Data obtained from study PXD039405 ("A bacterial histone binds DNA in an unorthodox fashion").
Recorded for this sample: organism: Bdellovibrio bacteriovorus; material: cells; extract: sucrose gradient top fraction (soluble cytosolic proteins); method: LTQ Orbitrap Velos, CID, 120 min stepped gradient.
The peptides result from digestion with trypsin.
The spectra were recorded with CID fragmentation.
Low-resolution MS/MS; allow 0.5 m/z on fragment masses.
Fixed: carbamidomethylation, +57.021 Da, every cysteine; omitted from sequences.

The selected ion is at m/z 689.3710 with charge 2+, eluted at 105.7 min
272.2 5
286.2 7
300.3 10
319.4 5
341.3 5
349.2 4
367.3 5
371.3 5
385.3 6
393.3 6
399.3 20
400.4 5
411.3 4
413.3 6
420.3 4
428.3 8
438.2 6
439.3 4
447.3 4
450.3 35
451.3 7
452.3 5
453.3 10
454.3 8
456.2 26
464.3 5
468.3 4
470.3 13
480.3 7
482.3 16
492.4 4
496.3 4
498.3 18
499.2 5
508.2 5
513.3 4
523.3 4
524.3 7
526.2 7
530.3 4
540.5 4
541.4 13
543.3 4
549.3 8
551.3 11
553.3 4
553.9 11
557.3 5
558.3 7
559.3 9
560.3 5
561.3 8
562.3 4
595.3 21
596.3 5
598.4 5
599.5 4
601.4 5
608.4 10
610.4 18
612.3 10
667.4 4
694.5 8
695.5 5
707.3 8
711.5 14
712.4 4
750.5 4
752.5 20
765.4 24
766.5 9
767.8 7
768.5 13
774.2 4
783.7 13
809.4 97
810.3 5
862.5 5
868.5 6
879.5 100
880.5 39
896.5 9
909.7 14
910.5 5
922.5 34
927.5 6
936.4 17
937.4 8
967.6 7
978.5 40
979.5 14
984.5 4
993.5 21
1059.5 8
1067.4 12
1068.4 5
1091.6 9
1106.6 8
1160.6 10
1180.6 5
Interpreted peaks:
* 319.4 = y_3
* 482.3 = y_4
* 610.4 = y_5
* 752.5 = y_7
* 809.4 = y_8
* 922.5 = y_9
* 993.5 = y_10
* 1106.6 = y_11
* 553.9 = y_11++
* 272.2 = b_3
* 385.3 = b_4
* 456.2 = b_5
* 768.5 = b_9
* 896.5 = b_10
* 1059.5 = b_11
* 1160.6 = b_12
* 464.3 = y_4-H2O
* 367.3 = b_4-H2O
* 438.2 = b_5-H2O
* 551.3 = b_6-H2O
* 608.4 = b_7-H2O
* 750.5 = b_9-H2O
* 879.5 = b_10-NH3
* 428.3 = a_5
* 541.4 = a_6
* 598.4 = a_7
* 868.5 = a_10
* 810.3 = y_8 M+1
* 880.5 = b_10-NH3 M+1
Proposed sequence: DGVLALGAAQYTAK
Match confidence: secure
PTMs: none | Chemical formula: C61H100N16O20 | Precursor error: -1.8 ppm | Bond coverage: 9 of 13 | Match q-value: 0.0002 | Species: Bdellovibrio bacteriovorus